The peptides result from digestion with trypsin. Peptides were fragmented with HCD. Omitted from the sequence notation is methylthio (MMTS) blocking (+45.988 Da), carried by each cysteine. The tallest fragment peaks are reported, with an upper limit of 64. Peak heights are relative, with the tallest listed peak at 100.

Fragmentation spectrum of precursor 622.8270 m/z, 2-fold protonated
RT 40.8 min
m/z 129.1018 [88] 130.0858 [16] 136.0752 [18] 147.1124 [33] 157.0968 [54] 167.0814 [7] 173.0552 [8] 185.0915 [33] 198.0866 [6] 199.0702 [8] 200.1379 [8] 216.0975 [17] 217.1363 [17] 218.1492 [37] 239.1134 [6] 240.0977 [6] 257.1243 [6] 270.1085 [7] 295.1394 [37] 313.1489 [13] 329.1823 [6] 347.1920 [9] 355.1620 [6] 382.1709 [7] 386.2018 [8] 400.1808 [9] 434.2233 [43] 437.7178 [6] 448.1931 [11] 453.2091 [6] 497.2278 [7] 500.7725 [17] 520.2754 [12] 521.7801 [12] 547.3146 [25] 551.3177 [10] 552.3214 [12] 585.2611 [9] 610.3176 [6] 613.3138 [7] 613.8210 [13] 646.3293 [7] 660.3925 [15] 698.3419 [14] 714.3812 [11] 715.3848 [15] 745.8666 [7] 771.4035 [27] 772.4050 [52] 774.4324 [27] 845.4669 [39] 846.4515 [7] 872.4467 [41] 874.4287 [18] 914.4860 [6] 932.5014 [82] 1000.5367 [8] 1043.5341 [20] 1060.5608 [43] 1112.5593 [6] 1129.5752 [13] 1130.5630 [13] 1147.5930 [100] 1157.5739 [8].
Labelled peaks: 129.1018 -> y1-H2O, 130.0858 -> y1-NH3, 147.1124 -> y1, 157.0968 -> a2, 167.0814 -> b2-H2O, 185.0915 -> b2, 198.0866 -> SQ-H2O internal, 200.1379 -> y2-H2O, 216.0975 -> SQ internal, 218.1492 -> y2, 295.1394 -> b3-H2O, 313.1489 -> b3, 329.1823 -> y3-H2O, 347.1920 -> y3, 382.1709 -> b4-H2O, 386.2018 -> SANL internal, 400.1808 -> b4, 434.2233 -> y4, 453.2091 -> b5-H2O, 521.7801 -> y10-H2O++, 585.2611 -> b6, 613.8210 -> precursor-H2O++, 660.3925 -> y6, 698.3419 -> b7, 774.4324 -> y7, 845.4669 -> y8, 914.4860 -> y9-H2O, 932.5014 -> y9, 1043.5341 -> y10-NH3, 1060.5608 -> y10, 1129.5752 -> y11-H2O, 1130.5630 -> y11-NH3, 1147.5930 -> y11
Sequence: PSQSANLLSEAK
Conf.: 0.99
Modifications: none
Elemental formula: C52H89N15O20
Error: -1.1 ppm
Matched intensity: 68%
Cleavages seen: 11 of 11
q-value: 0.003
Cleavage: one end was not made by the enzyme